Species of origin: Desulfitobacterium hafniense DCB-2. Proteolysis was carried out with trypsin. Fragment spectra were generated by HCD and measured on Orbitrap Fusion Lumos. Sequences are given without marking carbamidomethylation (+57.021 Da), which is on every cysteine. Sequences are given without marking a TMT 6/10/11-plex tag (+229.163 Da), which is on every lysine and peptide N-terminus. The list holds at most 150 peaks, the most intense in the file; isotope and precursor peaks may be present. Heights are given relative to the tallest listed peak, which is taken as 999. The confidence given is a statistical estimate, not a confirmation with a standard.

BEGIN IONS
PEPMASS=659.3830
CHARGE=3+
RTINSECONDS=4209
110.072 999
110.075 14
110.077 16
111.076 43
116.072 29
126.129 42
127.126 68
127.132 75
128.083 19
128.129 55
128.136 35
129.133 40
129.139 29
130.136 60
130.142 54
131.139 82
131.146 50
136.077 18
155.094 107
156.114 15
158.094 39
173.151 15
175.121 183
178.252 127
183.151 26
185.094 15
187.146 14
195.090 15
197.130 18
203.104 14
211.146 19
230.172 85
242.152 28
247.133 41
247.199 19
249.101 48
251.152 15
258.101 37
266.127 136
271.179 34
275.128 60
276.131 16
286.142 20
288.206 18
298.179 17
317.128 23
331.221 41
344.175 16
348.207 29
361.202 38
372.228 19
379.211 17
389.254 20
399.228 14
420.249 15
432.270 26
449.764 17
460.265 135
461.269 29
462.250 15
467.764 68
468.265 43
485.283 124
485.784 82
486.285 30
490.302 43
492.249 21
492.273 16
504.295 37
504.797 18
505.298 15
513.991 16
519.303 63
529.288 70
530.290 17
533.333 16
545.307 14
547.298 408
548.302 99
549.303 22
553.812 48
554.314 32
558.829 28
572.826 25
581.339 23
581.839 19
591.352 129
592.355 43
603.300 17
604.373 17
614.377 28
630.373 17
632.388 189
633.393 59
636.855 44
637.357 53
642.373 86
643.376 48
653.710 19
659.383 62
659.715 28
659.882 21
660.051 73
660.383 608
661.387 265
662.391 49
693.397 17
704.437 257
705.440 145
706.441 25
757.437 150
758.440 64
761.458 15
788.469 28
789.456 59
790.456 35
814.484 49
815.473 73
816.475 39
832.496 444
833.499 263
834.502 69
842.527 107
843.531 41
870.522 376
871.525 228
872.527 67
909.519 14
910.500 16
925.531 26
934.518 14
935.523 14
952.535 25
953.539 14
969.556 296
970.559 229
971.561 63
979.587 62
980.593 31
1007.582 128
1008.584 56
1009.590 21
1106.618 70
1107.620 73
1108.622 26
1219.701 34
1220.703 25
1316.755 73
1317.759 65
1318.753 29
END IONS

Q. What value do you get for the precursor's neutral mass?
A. 1975.127 Da [(m/z − 1.00728) × 3].

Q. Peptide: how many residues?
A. Residue count: 15.

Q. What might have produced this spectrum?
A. TESIPLHHQLTTTLR (0.99)

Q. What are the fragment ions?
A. imm. H (110.072); imm. H isotope (111.076); tag reporter (126.129); tag reporter (127.126); tag reporter (127.132); tag reporter (128.129); tag reporter (128.136); tag reporter (129.133); tag reporter (129.139); tag reporter (130.136); tag reporter (130.142); tag reporter (131.139); tag reporter (131.146); y1-NH3 (158.094); y1 (175.121); int. IP-CO (183.151); int. TT-H2O (185.094); int. TT (203.104); int. IP (211.146); cleaved tag (230.172); int. QL (242.152); int. HH-CO (247.133); int. LH (251.152); int. HQ (266.127); y2-NH3 (271.179); int. HH (275.128); int. HH isotope (276.131); y2 (288.206); int. SIP (298.179); b1 (331.221); int. PLH (348.207); y3-NH3 (372.228); int. HQL (379.211); y3 (389.254); a2 (432.270); b2 (460.265); b2 isotope (461.269); y8(2+) (485.283); y8(2+) isotope (485.784); y8(2+) 2nd isotope (486.285); y4 (490.302); b7(2+) (504.295); b7(2+) isotope (504.797); b7(2+) 2nd isotope (505.298); a3 (519.303); b3-H2O (529.288); b3-H2O isotope (530.290); b3 (547.298); b3 isotope (548.302); b3 2nd isotope (549.303); y9(2+) (553.812); y9(2+) isotope (554.314); b8(2+) (572.826); y5 (591.352); y5 isotope (592.355); b9(2+) (636.855); b9(2+) isotope (637.357); b4-H2O (642.373); b4-H2O isotope (643.376); p-NH3(3+) (653.710); p(3+) (659.383); p(3+) isotope (659.715); b10(2+) (693.397); y6 (704.437); y6 isotope (705.440); y6 2nd isotope (706.441); b5 (757.437); b5 isotope (758.440); y7-H2O (814.484); y7-NH3 (815.473); y7-NH3 isotope (816.475); y7 (832.496); y7 isotope (833.499); y7 2nd isotope (834.502); a6 (842.527); a6 isotope (843.531); b6 (870.522); b6 isotope (871.525); b6 2nd isotope (872.527); y8-NH3 (952.535); y8-NH3 isotope (953.539); y8 (969.556); y8 isotope (970.559); y8 2nd isotope (971.561); a7 (979.587); a7 isotope (980.593); b7 (1007.582); b7 isotope (1008.584); b7 2nd isotope (1009.590); y9 (1106.618); y9 isotope (1107.620); y9 2nd isotope (1108.622); y10 (1219.701); y10 isotope (1220.703); y11 (1316.755); y11 isotope (1317.759); y11 2nd isotope (1318.753)

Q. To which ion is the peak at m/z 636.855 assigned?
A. The ion at m/z 636.855 is b9(2+), corresponding to the first 9 residues (TESIPLHHQ), charge 2+.

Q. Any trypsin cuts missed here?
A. Missed sites: 0.